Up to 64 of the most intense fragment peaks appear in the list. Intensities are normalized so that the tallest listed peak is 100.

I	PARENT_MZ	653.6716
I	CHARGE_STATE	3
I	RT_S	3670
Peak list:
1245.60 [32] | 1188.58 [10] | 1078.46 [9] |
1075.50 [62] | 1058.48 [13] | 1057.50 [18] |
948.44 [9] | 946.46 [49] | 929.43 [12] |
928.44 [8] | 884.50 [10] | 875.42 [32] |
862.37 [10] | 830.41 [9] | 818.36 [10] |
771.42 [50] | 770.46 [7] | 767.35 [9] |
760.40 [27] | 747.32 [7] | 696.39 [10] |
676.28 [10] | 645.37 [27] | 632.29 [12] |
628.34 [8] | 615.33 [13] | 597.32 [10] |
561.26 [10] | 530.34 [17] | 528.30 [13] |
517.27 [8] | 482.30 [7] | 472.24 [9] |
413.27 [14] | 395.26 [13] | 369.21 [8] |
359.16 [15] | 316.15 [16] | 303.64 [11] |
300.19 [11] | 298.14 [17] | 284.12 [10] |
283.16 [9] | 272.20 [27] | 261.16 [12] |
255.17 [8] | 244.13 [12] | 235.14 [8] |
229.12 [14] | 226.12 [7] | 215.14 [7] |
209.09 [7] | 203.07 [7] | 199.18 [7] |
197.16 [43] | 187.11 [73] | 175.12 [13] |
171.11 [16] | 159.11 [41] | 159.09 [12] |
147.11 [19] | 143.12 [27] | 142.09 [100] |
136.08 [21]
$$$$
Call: K[Carboxymethyl]ILDSVGIEADDDRLNK [75%]
Measured neutral mass: 1957.993 Da
Matched peaks:
b2-NH3^2: 142.09
GI-CO internal: 143.12
y1: 147.11
a1: 159.11
GI internal: 171.11
SV internal: 187.11
DS internal: 203.07
LD internal: 229.12
y2-NH3: 244.13
y2: 261.16
a2: 272.20
b2-NH3: 283.16
LDS-H2O internal: 298.14
b2: 300.19
LDS internal: 316.15
DSVG internal: 359.16
b3-H2O: 395.26
b3: 413.27
b4: 528.30
y4: 530.34
b5-H2O: 597.32
b5: 615.33
y5-NH3: 628.34
y5: 645.37
b6-H2O: 696.39
y6: 760.40
b7: 771.42
y15^2: 830.41
y7: 875.42
b8: 884.50
y8-H2O: 928.44
y8-NH3: 929.43
y8: 946.46
y9-H2O: 1057.50
y9-NH3: 1058.48
y9: 1075.50
y10: 1188.58
y11: 1245.60

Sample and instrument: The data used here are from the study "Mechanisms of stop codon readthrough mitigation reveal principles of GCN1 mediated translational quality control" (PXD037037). Species in the dataset: Caenorhabditis elegans and Homo sapiens. The protease here was trypsin. Data were collected with HCD fragmentation on Q Exactive HF.